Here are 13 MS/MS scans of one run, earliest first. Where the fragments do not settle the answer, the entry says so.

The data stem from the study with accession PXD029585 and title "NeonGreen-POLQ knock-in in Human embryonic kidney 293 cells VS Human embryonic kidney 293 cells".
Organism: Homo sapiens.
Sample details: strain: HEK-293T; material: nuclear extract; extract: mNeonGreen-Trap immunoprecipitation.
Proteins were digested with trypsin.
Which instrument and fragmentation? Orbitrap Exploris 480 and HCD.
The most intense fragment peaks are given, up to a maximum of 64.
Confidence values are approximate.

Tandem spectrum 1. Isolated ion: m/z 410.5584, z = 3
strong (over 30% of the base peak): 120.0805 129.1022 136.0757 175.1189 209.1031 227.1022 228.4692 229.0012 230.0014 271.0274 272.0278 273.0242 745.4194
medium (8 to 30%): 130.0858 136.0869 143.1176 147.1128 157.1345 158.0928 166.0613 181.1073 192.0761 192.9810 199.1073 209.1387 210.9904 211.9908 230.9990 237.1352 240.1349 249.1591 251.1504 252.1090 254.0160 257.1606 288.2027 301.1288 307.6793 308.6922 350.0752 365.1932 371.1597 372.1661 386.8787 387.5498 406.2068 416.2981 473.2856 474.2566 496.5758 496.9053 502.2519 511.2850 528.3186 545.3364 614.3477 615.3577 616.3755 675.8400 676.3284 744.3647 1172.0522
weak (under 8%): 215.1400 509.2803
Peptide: AHYIEAEKLR
Match confidence: 0.99
Modifications: none; Elemental formula: C55H88N16O16; Intensity explained: 24%; Backbone bonds with an ion: 9 of 9; Source protein: Homeobox protein SIX2 (SIX2, Q9NPC8)
Interpreted peaks: y(1) +R at 175.1189, y(2) +L at 288.2027, y(3) +K at 416.2981, y(4) +E at 545.3364, y(5) +A at 616.3755, y(5)++ at 308.6922, y(6) +E at 745.4194, y(8)++ +YI at 511.2850, y(9)+++ +H at 386.8787, b(2) +AH at 209.1031, b(3) +Y at 372.1661, y(1)-NH3 at 158.0928, y(4)-NH3 at 528.3186, a(2) at 181.1073, imm Y at 136.0757

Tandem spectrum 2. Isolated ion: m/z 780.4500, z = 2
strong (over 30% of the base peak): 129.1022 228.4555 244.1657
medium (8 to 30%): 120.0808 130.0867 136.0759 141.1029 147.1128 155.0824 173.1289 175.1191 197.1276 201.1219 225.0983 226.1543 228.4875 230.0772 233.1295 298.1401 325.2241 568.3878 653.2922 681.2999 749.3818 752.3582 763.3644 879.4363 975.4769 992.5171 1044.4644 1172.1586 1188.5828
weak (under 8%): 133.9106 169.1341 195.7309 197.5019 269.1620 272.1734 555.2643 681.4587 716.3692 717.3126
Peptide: NDVTNHVVLPVKPK
Match confidence: 0.90
Modifications: none; Elemental formula: C70H118N20O20; Intensity explained: 49%; Backbone bonds with an ion: 6 of 13; Source protein: Cytoskeleton-associated protein 2-like (CKAP2L, Q8IYA6)
Interpreted peaks: y(1) +K at 147.1128, y(2) +P at 244.1657, y(5) +PVK at 568.3878, y(6) +L at 681.4587, b(2) +ND at 230.0772, b(6) at 681.2999, b(8) +VV at 879.4363, b(9) +L at 992.5171, y(1)-H2O at 129.1022, y(1)-NH3 at 130.0867, y(2)-H2O at 226.1543, b(9)-NH3 at 975.4769, internal-PVK at 325.2241

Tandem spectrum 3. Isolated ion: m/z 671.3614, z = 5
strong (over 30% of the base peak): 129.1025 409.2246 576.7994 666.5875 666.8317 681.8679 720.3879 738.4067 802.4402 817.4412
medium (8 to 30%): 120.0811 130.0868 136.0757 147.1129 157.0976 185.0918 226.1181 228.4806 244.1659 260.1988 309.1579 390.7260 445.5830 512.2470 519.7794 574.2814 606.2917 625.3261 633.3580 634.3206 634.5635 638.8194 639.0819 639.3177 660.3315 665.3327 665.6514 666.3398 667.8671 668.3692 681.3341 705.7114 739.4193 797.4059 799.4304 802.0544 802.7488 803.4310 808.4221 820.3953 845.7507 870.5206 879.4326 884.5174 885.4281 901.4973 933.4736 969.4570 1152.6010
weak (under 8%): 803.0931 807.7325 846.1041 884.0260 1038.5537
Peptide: GPLRQTFTHNPLLQPGKDNPPNIPSSSSKPK
Match confidence: 0.90
Modifications: none; Elemental formula: C148H238N44O45; Intensity explained: 57%; Backbone bonds with an ion: 14 of 30; Source protein: Mitochondrial inner membrane protein OXA1L (OXA1L, Q15070)
Interpreted peaks: y(1) +K at 147.1129, y(2) +P at 244.1659, y(6) at 633.3580, y(7) +S at 720.3879, y(8) +P at 817.4412, y(8)++ at 409.2246, b(8) at 901.4973, b(9) +H at 1038.5537, b(9)++ at 519.7794, b(10) +N at 1152.6010, b(10)++ at 576.7994, b(11)++ +P at 625.3261, b(12)++ +L at 681.8679, b(13)++ +L at 738.4067, b(14)++ +Q at 802.4402, b(19)+++ at 705.7114, b(22)+++ +PPN at 808.4221, y(1)-H2O at 129.1025, y(1)-NH3 at 130.0868, y(8)-H2O at 799.4304, internal-PS-CO at 157.0976, internal-PS at 185.0918, internal-QP at 226.1181, internal-NPP at 309.1579, internal-PGKDN at 512.2470, internal-PSSSSK at 574.2814, imm F at 120.0811

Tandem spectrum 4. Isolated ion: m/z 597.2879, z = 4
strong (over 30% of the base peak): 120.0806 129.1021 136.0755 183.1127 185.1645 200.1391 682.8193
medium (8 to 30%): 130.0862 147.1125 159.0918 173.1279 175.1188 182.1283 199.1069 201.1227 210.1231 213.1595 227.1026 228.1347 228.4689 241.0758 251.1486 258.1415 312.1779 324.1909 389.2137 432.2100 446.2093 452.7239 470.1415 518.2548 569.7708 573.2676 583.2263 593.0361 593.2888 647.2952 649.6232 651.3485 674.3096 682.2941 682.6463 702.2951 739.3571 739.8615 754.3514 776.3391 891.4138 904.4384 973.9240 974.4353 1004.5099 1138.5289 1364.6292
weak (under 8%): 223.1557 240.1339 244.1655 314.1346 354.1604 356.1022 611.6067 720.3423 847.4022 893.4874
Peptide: QVIVNDCHLPESFKEEENQK
Match confidence: 0.99
Modifications: none; Elemental formula: C102H160N28O36S; Intensity explained: 73%; Backbone bonds with an ion: 14 of 19; Source protein: Zinc finger protein 35 (ZNF35, P13682)
Interpreted peaks: y(1) +K at 147.1125, y(3) +NQ at 389.2137, y(4) +E at 518.2548, y(5) +E at 647.2952, y(6) +E at 776.3391, y(7) +K at 904.4384, y(7)++ at 452.7239, y(9) +SF at 1138.5289, y(9)++ at 569.7708, y(11) +PE at 1364.6292, y(11)++ at 682.8193, y(12)++ +L at 739.3571, y(14)+++ +CH at 573.2676, y(15)+++ +D at 611.6067, y(16)++ +N at 973.9240, y(16)+++ at 649.6232, y(17)+++ +V at 682.6463, y(18)+++ +I at 720.3423, b(2) +QV at 228.1347, y(1)-H2O at 129.1021, y(1)-NH3 at 130.0862, y(2)-NH3 at 258.1415, y(11)-NH3++ at 674.3096, b(2)-H2O at 210.1231, b(3)-NH3 at 324.1909, b(6)-H2O at 651.3485, b(7)-H2O at 754.3514, b(8)-H2O at 891.4138, b(8)-H2O++ at 446.2093, b(9)-H2O at 1004.5099, a(2) at 200.1391, prec-NH3++++ at 593.0361, internal-VI-CO at 185.1645, internal-PE-CO at 199.1069, internal-VI at 213.1595, internal-HL-CO at 223.1557, internal-PE at 227.1026, internal-CH at 241.0758, internal-HL at 251.1486, internal-PES at 314.1346, internal-CHL at 354.1604, internal-DCH at 356.1022, internal-NDCH at 470.1415, imm F at 120.0806, prec-NH3++++ isotope at 593.2888, y(12)++ isotope at 739.8615

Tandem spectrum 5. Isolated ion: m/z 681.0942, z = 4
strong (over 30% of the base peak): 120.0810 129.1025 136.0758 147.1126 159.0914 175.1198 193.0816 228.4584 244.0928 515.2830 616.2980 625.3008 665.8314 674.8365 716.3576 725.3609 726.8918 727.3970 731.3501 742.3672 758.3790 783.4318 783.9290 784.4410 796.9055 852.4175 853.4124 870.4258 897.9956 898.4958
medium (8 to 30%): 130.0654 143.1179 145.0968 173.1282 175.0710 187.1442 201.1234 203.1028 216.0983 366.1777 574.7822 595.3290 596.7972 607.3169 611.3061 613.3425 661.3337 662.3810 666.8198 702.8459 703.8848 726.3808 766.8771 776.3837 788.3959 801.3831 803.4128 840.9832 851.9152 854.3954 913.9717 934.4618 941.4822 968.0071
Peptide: TAEHHKDICLTVTTSTIQVEHLASS
Match confidence: 0.90
Modifications: none; Elemental formula: C115H189N33O41S; Intensity explained: 29%; Backbone bonds with an ion: 7 of 24; Source protein: Zinc finger protein 384 (ZNF384, Q8TF68)
Interpreted peaks: y(2) +SS at 193.0816, y(7) at 742.3672, y(8) +Q at 870.4258, b(10)++ at 574.7822, b(11)++ +T at 625.3008, b(12)++ +V at 674.8365, b(13)++ +T at 725.3609, y(2)-H2O at 175.0710, y(8)-H2O at 852.4175, y(8)-NH3 at 853.4124, b(11)-H2O++ at 616.2980, b(12)-H2O++ at 665.8314, b(13)-H2O++ at 716.3576, b(14)-H2O++ at 766.8771, a(2) at 145.0968, internal-VEH at 366.1777

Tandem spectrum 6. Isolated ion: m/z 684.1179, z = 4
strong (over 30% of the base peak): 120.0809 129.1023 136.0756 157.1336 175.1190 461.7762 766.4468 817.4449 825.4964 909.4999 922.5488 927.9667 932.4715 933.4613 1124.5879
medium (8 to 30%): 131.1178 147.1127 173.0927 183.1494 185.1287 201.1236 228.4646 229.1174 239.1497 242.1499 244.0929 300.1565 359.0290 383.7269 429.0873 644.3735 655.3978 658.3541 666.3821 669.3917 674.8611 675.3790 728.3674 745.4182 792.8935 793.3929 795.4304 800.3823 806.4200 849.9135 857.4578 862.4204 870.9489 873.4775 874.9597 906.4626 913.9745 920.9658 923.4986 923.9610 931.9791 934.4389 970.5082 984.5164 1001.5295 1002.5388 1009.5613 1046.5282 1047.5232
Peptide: RVSFGGHLRPELFDENLPPNTPLK
Match confidence: 0.90
Modifications: none; Elemental formula: C124H193N35O35; Intensity explained: 24%; Backbone bonds with an ion: 7 of 23; Source protein: Proliferation marker protein Ki-67 (MKI67, P46013)
Interpreted peaks: y(1) +K at 147.1127, y(6) at 669.3917, y(7) +P at 766.4468, y(7)++ at 383.7269, b(12)++ at 675.3790, b(14)++ +FD at 806.4200, b(15)++ +E at 870.9489, b(16)++ +N at 927.9667, b(17)++ +L at 984.5164, y(1)-H2O at 129.1023, y(16)-NH3++ at 931.9791, b(2)-NH3 at 239.1497, b(2)-NH3++ at 120.0809, b(12)-H2O++ at 666.3821, b(15)-NH3++ at 862.4204

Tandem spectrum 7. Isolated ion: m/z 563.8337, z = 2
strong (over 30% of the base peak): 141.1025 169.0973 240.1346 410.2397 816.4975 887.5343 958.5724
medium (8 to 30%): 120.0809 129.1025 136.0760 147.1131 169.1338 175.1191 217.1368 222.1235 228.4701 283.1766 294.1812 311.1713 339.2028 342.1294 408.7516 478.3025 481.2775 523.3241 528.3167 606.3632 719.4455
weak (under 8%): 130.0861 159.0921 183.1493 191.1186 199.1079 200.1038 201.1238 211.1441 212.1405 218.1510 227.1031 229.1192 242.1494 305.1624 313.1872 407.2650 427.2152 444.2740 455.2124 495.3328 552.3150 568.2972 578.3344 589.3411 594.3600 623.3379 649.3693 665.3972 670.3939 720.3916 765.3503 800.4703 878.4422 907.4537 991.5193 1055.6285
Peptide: APAAPLQAIFK
Match confidence: 0.99
Modifications: none; Elemental formula: C54H87N13O13; Intensity explained: 80%; Backbone bonds with an ion: 10 of 10; Source protein: Ras-responsive element-binding protein 1 (RREB1, Q92766)
Interpreted peaks: y(1) +K at 147.1131, y(2) +F at 294.1812, y(3) +I at 407.2650, y(4) +A at 478.3025, y(5) +Q at 606.3632, y(6) +L at 719.4455, y(7) +P at 816.4975, y(7)++ at 408.7516, y(8) +A at 887.5343, y(8)++ at 444.2740, y(9) +A at 958.5724, y(10) +P at 1055.6285, y(10)++ at 528.3167, b(2) +AP at 169.0973, b(3) +A at 240.1346, b(4) +A at 311.1713, b(7) +PLQ at 649.3693, y(1)-H2O at 129.1025, y(1)-NH3 at 130.0861, b(3)-H2O at 222.1235, a(2) at 141.1025, a(3) at 212.1405, a(4) at 283.1766, internal-PL-CO at 183.1493, internal-QA at 200.1038, internal-PL at 211.1441, internal-LQ at 242.1494, internal-LQA at 313.1872, internal-PLQ at 339.2028, internal-APLQ at 410.2397, internal-PLQAI at 523.3241, internal-PAAPLQ at 578.3344, internal-PLQAIF at 670.3939, imm F at 120.0809

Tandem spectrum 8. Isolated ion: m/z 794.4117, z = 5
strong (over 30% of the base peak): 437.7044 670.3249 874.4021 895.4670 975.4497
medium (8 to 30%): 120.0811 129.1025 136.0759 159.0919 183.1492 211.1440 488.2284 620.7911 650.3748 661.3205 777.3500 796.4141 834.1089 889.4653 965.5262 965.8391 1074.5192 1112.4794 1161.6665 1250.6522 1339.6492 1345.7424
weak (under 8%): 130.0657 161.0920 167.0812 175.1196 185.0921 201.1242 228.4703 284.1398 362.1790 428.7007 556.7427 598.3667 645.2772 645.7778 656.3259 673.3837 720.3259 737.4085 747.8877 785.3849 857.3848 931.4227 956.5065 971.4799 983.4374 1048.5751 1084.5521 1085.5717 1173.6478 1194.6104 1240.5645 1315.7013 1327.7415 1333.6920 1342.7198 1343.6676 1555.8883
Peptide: RLSHDNMEEKVPWVCPRPLVLPSPLVTPGSNSQER
Match confidence: 0.90
Modifications: none; Elemental formula: C173H279N51O52S2; Intensity explained: 68%; Backbone bonds with an ion: 14 of 34; Source protein: Serine/threonine-protein phosphatase 1 regulatory subunit 10 (PPP1R10, Q96QC0)
Interpreted peaks: y(1) +R at 175.1196, y(6) at 720.3259, y(7) +G at 777.3500, y(8) +P at 874.4021, y(8)++ at 437.7044, y(9) +T at 975.4497, y(9)++ at 488.2284, y(10) +V at 1074.5192, b(6)++ at 362.1790, b(8) +ME at 983.4374, b(9) +E at 1112.4794, b(9)++ at 556.7427, b(10) +K at 1240.5645, b(10)++ at 620.7911, b(11) +V at 1339.6492, b(11)++ at 670.3249, b(20)+++ at 796.4141, b(21)++ +L at 1250.6522, b(21)+++ at 834.1089, b(23)+++ +PS at 895.4670, y(8)-NH3 at 857.3848, y(8)-H2O++ at 428.7007, b(11)-H2O++ at 661.3205, b(23)-H2O++ at 1333.6920, internal-PS-H2O at 167.0812, internal-PL-CO at 183.1492, internal-PS at 185.0921, internal-LS at 201.1242, internal-PL at 211.1440, internal-PW at 284.1398, imm W at 159.0919

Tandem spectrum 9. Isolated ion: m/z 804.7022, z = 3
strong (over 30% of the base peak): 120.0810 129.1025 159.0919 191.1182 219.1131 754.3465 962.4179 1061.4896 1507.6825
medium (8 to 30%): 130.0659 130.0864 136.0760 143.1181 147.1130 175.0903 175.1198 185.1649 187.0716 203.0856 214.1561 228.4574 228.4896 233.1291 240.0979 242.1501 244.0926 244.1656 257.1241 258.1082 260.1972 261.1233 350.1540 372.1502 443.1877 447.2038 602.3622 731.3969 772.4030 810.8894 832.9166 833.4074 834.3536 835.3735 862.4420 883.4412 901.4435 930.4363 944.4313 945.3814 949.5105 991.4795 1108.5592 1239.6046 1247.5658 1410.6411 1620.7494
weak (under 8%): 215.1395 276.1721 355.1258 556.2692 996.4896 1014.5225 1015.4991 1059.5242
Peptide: GLKGTWEELCNSCEMENEVLK
Match confidence: 0.90
Modifications: none; Elemental formula: C101H162N26O36S3; Intensity explained: 25%; Backbone bonds with an ion: 8 of 20; Source protein: Fatty acid CoA ligase Acsl3 (ACSL3, O95573)
Interpreted peaks: y(1) +K at 147.1130, y(2) +L at 260.1972, y(6) at 731.3969, y(7) +M at 862.4420, y(8) +E at 991.4795, b(7) at 772.4030, b(8) +E at 901.4435, b(9) +L at 1014.5225, y(1)-H2O at 129.1025, y(1)-NH3 at 130.0864, b(8)-H2O at 883.4412, a(2) at 143.1181, imm W at 159.0919

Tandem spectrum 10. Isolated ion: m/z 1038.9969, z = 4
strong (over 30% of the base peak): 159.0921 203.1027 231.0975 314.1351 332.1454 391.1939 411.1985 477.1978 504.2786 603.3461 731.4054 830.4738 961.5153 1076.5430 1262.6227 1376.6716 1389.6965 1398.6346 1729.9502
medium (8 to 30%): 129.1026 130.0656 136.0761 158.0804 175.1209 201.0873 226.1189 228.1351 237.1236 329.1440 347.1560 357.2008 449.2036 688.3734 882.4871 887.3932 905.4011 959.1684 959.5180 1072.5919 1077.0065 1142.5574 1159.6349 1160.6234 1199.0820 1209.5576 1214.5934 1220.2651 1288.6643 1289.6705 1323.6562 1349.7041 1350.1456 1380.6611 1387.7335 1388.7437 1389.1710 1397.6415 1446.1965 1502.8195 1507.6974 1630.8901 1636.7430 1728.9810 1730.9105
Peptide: TETYPQGQPVKFPANANSTKEEVEMNWDMVQVLSER
Match confidence: 0.90
Modifications: none; Elemental formula: C180H278N48O61S2; Intensity explained: 61%; Backbone bonds with an ion: 16 of 35; Source protein: S1 RNA-binding domain-containing protein 1 (SRBD1, Q8N5C6)
Interpreted peaks: y(1) +R at 175.1209, y(3) +SE at 391.1939, y(4) +L at 504.2786, y(5) +V at 603.3461, y(6) +Q at 731.4054, y(7) +V at 830.4738, y(8) +M at 961.5153, y(9) +D at 1076.5430, y(10) +W at 1262.6227, y(12) +MN at 1507.6974, y(13) +E at 1636.7430, y(32)+++ at 1220.2651, b(2) +TE at 231.0975, b(3) +T at 332.1454, b(8) at 905.4011, b(25)++ at 1389.1710, y(6)-H2O++ at 357.2008, b(3)-H2O at 314.1351, b(4)-H2O at 477.1978, b(8)-H2O at 887.3932, a(2) at 203.1027, internal-PQ at 226.1189, internal-VQ at 228.1351, internal-PQGQ at 411.1985, imm Y at 136.0761, imm W at 159.0921

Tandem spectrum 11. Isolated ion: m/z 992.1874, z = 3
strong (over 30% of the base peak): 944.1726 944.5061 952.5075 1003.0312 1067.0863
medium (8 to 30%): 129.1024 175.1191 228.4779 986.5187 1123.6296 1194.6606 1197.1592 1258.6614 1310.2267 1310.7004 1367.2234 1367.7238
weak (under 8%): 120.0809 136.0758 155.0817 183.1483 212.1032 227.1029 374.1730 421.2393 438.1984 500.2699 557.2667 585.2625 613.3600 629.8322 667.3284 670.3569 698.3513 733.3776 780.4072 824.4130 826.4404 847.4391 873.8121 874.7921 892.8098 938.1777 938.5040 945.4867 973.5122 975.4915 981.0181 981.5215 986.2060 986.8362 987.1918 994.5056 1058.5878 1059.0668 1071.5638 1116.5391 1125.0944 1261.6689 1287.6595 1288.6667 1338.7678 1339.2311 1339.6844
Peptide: GSPGGPEFLKTPLGGSFLVYESFLYRR
Match confidence: 0.90
Modifications: none; Elemental formula: C140H208N34O38; Intensity explained: 62%; Backbone bonds with an ion: 12 of 26; Source protein: FLYWCH-type zinc finger-containing protein 1 (FLYWCH1, Q4VC44)
Interpreted peaks: y(1) +R at 175.1191, y(6)++ at 421.2393, y(14)++ at 847.4391, y(16)++ +PL at 952.5075, y(18)++ +KT at 1067.0863, y(19)++ +L at 1123.6296, y(20)++ +F at 1197.1592, y(21)++ +E at 1261.6689, y(22)++ +P at 1310.2267, y(24)++ +GG at 1367.2234, y(25)+++ +P at 944.1726, b(11) at 1071.5638, b(20)++ at 1003.0312, y(8)-NH3 at 1116.5391, b(16)-NH3++ at 733.3776, b(20)-NH3++ at 994.5056, prec-NH3+++ at 986.5187, internal-PGG at 212.1032, internal-PEF at 374.1730, internal-PGGPE at 438.1984, imm F at 120.0809, imm Y at 136.0758, y(25)+++ isotope at 944.5061, y(24)++ isotope at 1367.7238

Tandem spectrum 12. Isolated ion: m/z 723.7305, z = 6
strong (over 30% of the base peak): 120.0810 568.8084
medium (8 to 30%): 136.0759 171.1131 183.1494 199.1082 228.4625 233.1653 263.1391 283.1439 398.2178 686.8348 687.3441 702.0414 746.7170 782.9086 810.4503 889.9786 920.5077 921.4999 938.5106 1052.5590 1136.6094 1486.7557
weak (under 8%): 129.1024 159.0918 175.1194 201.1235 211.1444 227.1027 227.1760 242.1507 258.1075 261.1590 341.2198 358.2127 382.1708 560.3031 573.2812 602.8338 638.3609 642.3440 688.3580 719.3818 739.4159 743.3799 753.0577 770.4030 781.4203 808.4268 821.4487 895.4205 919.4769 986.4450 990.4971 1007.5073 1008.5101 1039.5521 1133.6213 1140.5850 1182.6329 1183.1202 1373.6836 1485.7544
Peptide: LLVQDKFEVLNYTSIPIFLPEVTIGAHQTDRVLHQFR
Match confidence: 0.60
Other possibilities: anything else, probability 0.40
Interpreted peaks: y(1) +R at 175.1194, y(13)++ at 782.9086, y(15)++ +TI at 889.9786, y(18)++ +PEV at 1052.5590, y(18)+++ at 702.0414, y(20)++ +FL at 1182.6329, b(2) +LL at 227.1760, internal-IGA at 242.1507, internal-LVQ at 341.2198, internal-PIF at 358.2127, imm F at 120.0810, imm Y at 136.0759

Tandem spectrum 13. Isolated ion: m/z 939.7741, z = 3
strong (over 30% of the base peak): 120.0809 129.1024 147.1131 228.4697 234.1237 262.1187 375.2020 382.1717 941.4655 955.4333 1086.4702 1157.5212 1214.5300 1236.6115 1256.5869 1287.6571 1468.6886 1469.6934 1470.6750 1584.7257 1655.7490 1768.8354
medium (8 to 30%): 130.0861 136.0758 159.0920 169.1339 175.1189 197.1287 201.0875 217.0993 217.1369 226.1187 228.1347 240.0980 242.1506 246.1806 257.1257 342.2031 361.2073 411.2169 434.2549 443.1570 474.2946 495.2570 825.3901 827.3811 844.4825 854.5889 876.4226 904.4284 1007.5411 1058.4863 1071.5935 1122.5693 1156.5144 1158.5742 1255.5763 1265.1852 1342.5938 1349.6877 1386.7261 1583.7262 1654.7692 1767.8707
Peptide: NFIMEGGAMVLADGGVVCIDEFDKMR
Match confidence: 0.90
Modifications: none; Elemental formula: C121H193N31O38S4; Intensity explained: 36%; Backbone bonds with an ion: 12 of 25; Source protein: DNA replication licensing factor MCM5 (MCM5, P33992)
Interpreted peaks: y(1) +R at 175.1189, y(3) +KM at 434.2549, y(6) +EFD at 825.3901, y(9) +CID at 1156.5144, y(10) +V at 1255.5763, y(13) +GGV at 1468.6886, y(14) +D at 1583.7262, y(15) +A at 1654.7692, y(16) +L at 1767.8707, b(2) +NF at 262.1187, b(3) +I at 375.2020, b(24)++ at 1256.5869, a(2) at 234.1237, imm F at 120.0809, y(9) isotope at 1157.5212, y(13) isotope at 1469.6934, y(14) isotope at 1584.7257